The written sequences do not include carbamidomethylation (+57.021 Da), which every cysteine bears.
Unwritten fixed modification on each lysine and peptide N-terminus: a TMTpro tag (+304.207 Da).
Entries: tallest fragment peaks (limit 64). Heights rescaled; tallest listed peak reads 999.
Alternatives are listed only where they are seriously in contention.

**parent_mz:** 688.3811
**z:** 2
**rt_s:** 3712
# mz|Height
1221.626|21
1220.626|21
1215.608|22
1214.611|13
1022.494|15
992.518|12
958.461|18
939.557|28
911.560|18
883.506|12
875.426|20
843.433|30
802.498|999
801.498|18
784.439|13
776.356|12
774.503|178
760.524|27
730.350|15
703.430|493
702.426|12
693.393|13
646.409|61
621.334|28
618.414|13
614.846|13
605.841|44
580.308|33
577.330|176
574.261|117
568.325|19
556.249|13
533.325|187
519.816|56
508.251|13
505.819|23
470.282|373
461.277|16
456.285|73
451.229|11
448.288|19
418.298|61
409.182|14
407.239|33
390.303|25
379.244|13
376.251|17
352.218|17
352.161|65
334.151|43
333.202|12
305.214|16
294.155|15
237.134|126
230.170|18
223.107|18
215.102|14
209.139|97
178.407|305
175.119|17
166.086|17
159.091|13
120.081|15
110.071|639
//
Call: IDLGVHVDGF (prob. 99%)
Molecular formula: C57[13C]7H99N13[15N]2O18
Mass error: +0.6 ppm
Explained intensity: 82%
Bond coverage: 9 of 9
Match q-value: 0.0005
From protein: Proliferation-associated protein 2G4 (PA2G4, Q9UQ80)
Location: 108-117
Observed mass: 1374.748 Da
Residues whose order the peaks leave open: none
Matched peaks: 110.071 -> Imm-H, 120.081 -> Imm-F, 166.086 -> y1, 209.139 -> internal VH-CO, 215.102 -> internal VD, 223.107 -> y2, 237.134 -> internal VH, 294.155 -> internal GVH, 305.214 -> tag ion, 352.161 -> internal HVD, 390.303 -> a1, 407.239 -> internal LGVH, 409.182 -> internal HVDG, 418.298 -> b1, 451.229 -> internal VHVD, 461.277 -> b6-H2O 2+, 470.282 -> b6 2+, 519.816 -> b7 2+, 533.325 -> b2, 556.249 -> y5-H2O, 568.325 -> b8-H2O 2+, 574.261 -> y5, 577.330 -> b8 2+, 605.841 -> b9 2+, 618.414 -> a3, 646.409 -> b3, 703.430 -> b4, 730.350 -> y7, 774.503 -> a5, 802.498 -> b5, 843.433 -> y8, 911.560 -> a6, 939.557 -> b6, 958.461 -> y9

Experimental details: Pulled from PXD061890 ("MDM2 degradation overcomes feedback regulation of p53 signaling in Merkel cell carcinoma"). Source species: Homo sapiens. Proteins were cut into peptides with trypsin. Recorded with HCD fragmentation (instrument: Orbitrap Fusion Lumos).